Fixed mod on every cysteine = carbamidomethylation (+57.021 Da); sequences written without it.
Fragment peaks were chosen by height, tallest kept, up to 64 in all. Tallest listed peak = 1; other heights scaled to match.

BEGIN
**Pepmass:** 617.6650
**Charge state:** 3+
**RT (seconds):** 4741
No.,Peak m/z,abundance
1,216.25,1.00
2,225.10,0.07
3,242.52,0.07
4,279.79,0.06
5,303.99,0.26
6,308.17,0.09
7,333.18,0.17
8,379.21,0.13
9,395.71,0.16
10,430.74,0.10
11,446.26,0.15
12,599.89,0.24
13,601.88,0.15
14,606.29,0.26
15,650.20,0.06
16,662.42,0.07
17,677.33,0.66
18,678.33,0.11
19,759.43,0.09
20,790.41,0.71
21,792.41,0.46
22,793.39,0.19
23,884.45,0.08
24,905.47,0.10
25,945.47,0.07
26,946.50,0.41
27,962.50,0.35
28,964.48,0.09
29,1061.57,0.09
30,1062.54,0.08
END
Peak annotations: {"y3": 333.18, "y4": 446.26, "y5": 606.29, "y6": 677.33, "y7": 790.41, "y7^2+": 395.71, "y9": 946.50, "b3": 308.17, "b4": 379.21, "b8": 792.41, "b10": 962.50, "b11": 1061.57, "b10-NH3": 945.47}
Best hit: VAHALENGLGVIACIGEK
Posterior probability: 99%
PTMs: only the fixed ones; Chemical formula: C80H135N23O25S; Taxon: Danio rerio; Residues whose order the peaks leave open: V1-H3, L5-G8, G16-K18

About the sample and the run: Sample source (organism): Danio rerio. Experimental condition: material: photoreceptor outer segments (retina); genotype: wild type sibling; time: adult, 5 months; extract: sucrose gradient enriched outer segments. For digestion, trypsin was used. Fragment spectra were generated by HCD and measured on Q Exactive HF.